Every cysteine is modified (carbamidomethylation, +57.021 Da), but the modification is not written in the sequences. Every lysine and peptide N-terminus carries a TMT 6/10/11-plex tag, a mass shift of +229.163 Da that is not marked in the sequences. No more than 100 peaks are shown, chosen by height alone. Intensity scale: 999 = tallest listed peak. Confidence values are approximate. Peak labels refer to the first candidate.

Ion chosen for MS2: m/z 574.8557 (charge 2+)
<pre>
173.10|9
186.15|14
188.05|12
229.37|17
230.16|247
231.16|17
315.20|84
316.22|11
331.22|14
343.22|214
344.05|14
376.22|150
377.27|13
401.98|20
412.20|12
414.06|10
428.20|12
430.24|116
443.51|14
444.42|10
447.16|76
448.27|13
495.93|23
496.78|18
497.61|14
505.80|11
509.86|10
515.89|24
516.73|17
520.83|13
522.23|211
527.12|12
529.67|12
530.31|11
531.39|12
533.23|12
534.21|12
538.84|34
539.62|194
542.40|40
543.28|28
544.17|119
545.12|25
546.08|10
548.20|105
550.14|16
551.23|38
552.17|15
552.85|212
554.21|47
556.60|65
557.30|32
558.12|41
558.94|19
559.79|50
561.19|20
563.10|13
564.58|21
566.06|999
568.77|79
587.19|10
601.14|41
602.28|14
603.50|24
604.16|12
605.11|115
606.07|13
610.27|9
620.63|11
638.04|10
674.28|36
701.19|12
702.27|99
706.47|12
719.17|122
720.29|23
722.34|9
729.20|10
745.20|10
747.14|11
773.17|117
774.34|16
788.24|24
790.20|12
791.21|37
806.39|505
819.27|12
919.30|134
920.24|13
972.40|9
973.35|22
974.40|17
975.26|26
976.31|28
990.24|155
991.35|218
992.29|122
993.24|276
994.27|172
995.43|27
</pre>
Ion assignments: 315.20 a1 | 343.22 b1 | 376.22 y1 | 377.27 y1 M+1 | 430.24 b2 | 447.16 y2 | 448.27 y2 M+1 | 544.17 b3 | 545.12 b3 M+1 | 548.20 y3 | 566.06 precursor-H2O(2+) | 601.14 b4 | 602.28 b4 M+1 | 605.11 y4 | 606.07 y4 M+1 | 674.28 a5 | 702.27 b5 | 719.17 y5 | 720.29 y5 M+1 | 773.17 b6 | 774.34 b6 M+1 | 788.24 y6-H2O | 806.39 y6
Best match: LSNGTAK
P(correct): 0.99
Competing matches: none
Mods: only the fixed ones; Precursor mass error: +0.2 ppm; Matched intensity: 48%; Protein match: ADP-ribosylation factor-like protein 4C (Arl4c, P61208); Organism: Mus musculus; Measured neutral mass: 1147.697 Da; Order not fixed by the main ion series: none

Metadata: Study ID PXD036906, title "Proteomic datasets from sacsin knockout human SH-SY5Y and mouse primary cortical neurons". Biological source: Mus musculus. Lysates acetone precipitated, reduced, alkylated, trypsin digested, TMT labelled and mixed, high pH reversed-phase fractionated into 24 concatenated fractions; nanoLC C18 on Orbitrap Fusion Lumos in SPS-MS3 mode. The protein sample was treated with trypsin for digestion. Fragmentation technique: CID. Fragment masses are of low resolution, good to about 0.5 m/z.